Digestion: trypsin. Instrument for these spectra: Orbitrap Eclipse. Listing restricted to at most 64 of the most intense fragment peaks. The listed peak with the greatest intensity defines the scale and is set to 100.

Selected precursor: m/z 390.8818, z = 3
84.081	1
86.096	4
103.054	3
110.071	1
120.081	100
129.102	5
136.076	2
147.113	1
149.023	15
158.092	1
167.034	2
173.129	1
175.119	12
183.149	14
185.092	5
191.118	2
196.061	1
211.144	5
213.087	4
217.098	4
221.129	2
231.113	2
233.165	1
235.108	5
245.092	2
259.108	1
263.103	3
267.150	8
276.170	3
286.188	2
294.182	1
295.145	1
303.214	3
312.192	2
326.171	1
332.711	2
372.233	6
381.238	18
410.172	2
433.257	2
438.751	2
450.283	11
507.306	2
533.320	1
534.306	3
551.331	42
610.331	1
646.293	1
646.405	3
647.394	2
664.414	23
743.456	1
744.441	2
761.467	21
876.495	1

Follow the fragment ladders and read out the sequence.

Precursor m/z 390.8818 at 3+ works out to 1169.624 Da neutral mass.

From a start of water plus a proton (19.018), the y ions read from the C-terminal end:
y1 175.119: +156.101 = R
y2 303.214: +128.095 = K
y3 450.283: +147.069 = F
y4 551.331: +101.048 = T
y5 664.414: +113.083 = L/I
y6 761.467: +97.053 = P
y7 876.495: +115.028 = D
MH+ minus the last y ion: 294.14 = maybe F + F

b series, N-terminal end first, starting from the mass of a proton (1.007):
b2 295.145: +294.138 = maybe F + F
b3 410.172: +115.027 = D

The steps fix [gap 294.138]DPLTFKR, where a mass stands for residues that they leave open. Any L could be I.

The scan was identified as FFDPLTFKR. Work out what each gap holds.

294.138 Da is FF, whose residues add up to 294.137.
Whole peptide: calculated 1169.623 Da, measured 1169.624.

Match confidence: firm, 99%
Assigned peaks:
immonium F	120.08
y4	551.33
y5	664.41
y6	761.47
y6 2+	381.24
int(PL-CO)	183.15
y1	175.12
y3	450.28
a2	267.15
y6-H2O 2+	372.23
int(FD-CO)	235.11
int(PL)	211.14
int(DP-CO)	185.09
int(DP)	213.09
immonium L/I	86.10
y2	303.21
y5-H2O	646.41
int(FD)	263.10
y4 2+	276.17
y4-NH3	534.31
y2-NH3	286.19
b3	410.17
y6-NH3	744.44
y5 2+	332.71
y3-NH3	433.26
int(PLT)	312.19
y5-NH3	647.39
y7 2+	438.75
y4-H2O	533.32
y6-H2O	743.46
y7	876.50
int(PLT-H2O)	294.18
int(DPL)	326.17
y1-NH3	158.09
immonium K-NH3	84.08
b2	295.15